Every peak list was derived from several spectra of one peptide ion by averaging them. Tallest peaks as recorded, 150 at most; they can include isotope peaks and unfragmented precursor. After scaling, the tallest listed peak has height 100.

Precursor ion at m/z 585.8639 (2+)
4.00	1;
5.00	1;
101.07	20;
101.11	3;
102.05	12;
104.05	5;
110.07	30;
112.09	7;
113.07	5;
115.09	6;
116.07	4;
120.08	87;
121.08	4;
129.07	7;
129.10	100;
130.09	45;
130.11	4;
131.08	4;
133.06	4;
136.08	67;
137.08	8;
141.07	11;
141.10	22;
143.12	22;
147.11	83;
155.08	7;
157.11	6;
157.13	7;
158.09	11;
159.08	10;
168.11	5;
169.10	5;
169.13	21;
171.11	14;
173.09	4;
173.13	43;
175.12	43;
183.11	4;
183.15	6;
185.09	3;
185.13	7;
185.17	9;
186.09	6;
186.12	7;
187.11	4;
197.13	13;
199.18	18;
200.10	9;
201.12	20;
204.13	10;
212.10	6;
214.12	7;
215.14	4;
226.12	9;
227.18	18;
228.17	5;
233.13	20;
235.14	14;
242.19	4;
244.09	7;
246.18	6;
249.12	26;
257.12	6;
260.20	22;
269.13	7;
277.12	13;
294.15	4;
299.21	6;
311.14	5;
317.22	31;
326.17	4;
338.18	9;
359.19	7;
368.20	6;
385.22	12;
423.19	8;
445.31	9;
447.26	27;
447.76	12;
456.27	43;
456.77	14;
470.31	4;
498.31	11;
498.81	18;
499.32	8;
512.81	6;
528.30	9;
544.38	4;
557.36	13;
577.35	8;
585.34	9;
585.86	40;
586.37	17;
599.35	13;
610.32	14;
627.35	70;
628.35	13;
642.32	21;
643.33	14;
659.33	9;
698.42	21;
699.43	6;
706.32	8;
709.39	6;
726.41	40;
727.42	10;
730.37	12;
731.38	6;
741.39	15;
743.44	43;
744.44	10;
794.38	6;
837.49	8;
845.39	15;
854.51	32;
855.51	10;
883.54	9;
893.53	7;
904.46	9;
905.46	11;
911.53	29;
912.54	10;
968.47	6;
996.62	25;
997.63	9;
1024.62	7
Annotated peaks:
- y1 +K, 147.11
- y2 +I, 260.20
- y3 +G, 317.22
- y4 +K, 445.31
- y5 +V, 544.38
- b3 +RVE, 385.22
- b4 +I, 498.31
- b5 +E, 627.35
- b6 +V, 726.41
- b7 +K, 854.51
- b8 +G, 911.53
- b8²⁺, 456.27
- b9 +I, 1024.62
- b9²⁺, 512.81
- y1-H2O, 129.10
- y1-NH3, 130.09
- y2-H2O, 242.19
- y3-H2O, 299.21
- y9-H2O²⁺, 498.81
- b3-NH3, 368.20
- b5-NH3, 610.32
- b6-NH3, 709.39
- b7-NH3, 837.49
- b8-H2O, 893.53
- b8-H2O²⁺, 447.26
- a4, 470.31
- a5, 599.35
- a6, 698.42
- a8, 883.54
- a9, 996.62
- p-NH3²⁺, 577.35
- p²⁺, 585.86
- Imm-K, 101.11
- Imm-E, 102.05
- Imm-R-NH3, 112.09
- y1-H2O isotope, 130.11
- b8-H2O²⁺ isotope, 447.76
- b8²⁺ isotope, 456.77
- y9-H2O²⁺ isotope, 499.32
- p²⁺ isotope, 586.37
- b5 isotope, 628.35
- a6 isotope, 699.43
- b6 isotope, 727.42
- b7 isotope, 855.51
- b8 isotope, 912.54
- a9 isotope, 997.63
Best match: RVEIEVKGIK (confidence 99%)
Modified residues: none
Intensity explained: 47%
Bond coverage: 7 of 9
Protein match: Outer membrane protein A (ompA, P0A910)
Protein positions: 329-338
Taxon: Escherichia coli
Order not fixed by the main ion series: R1-E3

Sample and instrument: The origin of the sample is Escherichia coli. Note that fragmentation was by HCD.